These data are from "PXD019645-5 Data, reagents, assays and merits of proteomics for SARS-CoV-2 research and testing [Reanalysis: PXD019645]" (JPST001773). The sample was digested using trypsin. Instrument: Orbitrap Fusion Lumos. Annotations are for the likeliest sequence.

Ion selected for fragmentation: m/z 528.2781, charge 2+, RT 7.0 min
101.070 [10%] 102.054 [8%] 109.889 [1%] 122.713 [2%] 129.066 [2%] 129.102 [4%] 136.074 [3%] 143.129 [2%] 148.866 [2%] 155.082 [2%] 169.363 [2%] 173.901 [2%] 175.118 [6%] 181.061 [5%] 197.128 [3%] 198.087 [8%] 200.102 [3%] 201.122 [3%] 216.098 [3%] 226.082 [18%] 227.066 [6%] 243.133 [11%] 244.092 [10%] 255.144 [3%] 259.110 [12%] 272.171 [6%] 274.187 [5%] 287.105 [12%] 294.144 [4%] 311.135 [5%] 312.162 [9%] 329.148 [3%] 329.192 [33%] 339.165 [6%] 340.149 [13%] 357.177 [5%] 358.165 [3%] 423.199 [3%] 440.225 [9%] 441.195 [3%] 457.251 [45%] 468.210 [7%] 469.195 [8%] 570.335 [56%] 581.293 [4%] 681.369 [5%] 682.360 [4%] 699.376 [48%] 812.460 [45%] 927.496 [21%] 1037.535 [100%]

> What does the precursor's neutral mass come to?
1054.542 Da, from (m/z − 1.00728) × 2.

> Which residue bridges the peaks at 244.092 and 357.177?
The difference is 113.085, which corresponds to leucine or isoleucine (L/I), residue mass 113.084.

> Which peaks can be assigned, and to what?
y1 (175.118), y2 (272.171), y3 (329.192), y4 (457.251), y5 (570.335), y6 (699.376), y7 (812.460), y8 (927.496), b2 (244.092), b3 (357.177), y2-NH3 (255.144), y3-NH3 (312.162), y4-NH3 (440.225), y6-H2O (681.369), b2-H2O (226.082), b2-NH3 (227.066), b3-H2O (339.165), b3-NH3 (340.149), b4-H2O (468.210), b4-NH3 (469.195), b5-H2O (581.293), a1 (101.070), a2 (216.098), int GP (155.082), int LE (243.133), immonium E (102.054)

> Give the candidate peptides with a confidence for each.
QDLEIQGPR
Posterior probability: 0.99
Also possible: none close

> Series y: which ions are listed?
y1, y2, y3, y4, y5, y6, y7 and y8.

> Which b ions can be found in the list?
b2 and b3.

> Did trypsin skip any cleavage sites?
It has none.

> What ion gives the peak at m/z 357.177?
m/z 357.177 is due to b3, that is, the first 3 residues (QDL), charge 1+.